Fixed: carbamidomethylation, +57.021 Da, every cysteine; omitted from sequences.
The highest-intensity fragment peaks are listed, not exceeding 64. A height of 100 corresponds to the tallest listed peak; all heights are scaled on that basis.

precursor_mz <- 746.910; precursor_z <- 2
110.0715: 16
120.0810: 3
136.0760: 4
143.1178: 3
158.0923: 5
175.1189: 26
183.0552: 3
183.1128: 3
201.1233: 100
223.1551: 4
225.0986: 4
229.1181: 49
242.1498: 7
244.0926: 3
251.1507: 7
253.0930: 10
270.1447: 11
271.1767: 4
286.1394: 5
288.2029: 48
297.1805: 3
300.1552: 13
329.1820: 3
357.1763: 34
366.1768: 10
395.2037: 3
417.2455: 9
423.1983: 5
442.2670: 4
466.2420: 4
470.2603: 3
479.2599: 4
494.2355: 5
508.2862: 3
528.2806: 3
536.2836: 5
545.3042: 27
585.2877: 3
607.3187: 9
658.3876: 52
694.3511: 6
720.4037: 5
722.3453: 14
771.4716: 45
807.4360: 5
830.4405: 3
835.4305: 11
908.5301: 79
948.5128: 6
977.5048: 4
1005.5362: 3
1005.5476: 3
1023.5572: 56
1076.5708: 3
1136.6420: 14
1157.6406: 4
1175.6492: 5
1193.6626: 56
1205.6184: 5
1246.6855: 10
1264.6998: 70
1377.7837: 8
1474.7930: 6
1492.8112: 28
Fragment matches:
175.1189 y1
288.2029 y2
417.2455 y3
545.3042 y4
658.3876 y5
771.4716 y6
908.5301 y7
1023.5572 y8
1136.6420 y9
1193.6626 y10
1264.6998 y11
1377.7837 y12
229.1181 b2
300.1552 b3
357.1763 b4
470.2603 b5
585.2877 b6
722.3453 b7
835.4305 b8
948.5128 b9
1076.5708 b10
1205.6184 b11
158.0923 y1-17
271.1767 y2-17
528.2806 y4-17
1005.5476 y8-18
1175.6492 y10-18
1246.6855 y11-18
201.1233 a2
329.1820 a4
442.2670 a5
694.3511 a7
807.4360 a8
1492.8112 parent
223.1551 int(HL-28)
225.0986 int(DH-28)
242.1498 int(IQ)
251.1507 int(HL)
253.0930 int(DH)
286.1394 int(GLD)
366.1768 int(LDH)
423.1983 int(GLDH)
479.2599 int(LDHL)
110.0715 immonium H
Candidate: DIAGLDHLIQELR
Confidence in the match: very strong, 99%
Backbone bonds with an ion: 12 of 12
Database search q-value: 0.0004
Neutral mass: 1491.805 Da
Order not shown by the fragments: none

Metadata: Species in the dataset: Spodoptera frugiperda and Trichoplusia ni. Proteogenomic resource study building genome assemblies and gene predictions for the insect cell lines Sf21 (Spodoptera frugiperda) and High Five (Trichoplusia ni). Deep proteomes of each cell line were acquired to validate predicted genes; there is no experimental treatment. Experimental condition: strain: Sf21; material: cells; extract: tryptic peptides, high pH reversed-phase prefractionated; method: MaxQuant Andromeda peak list, HCD FTMS. Proteins were digested with trypsin. Peaks come from MaxQuant's processed lists, in which most multiply charged fragments are given as 1+.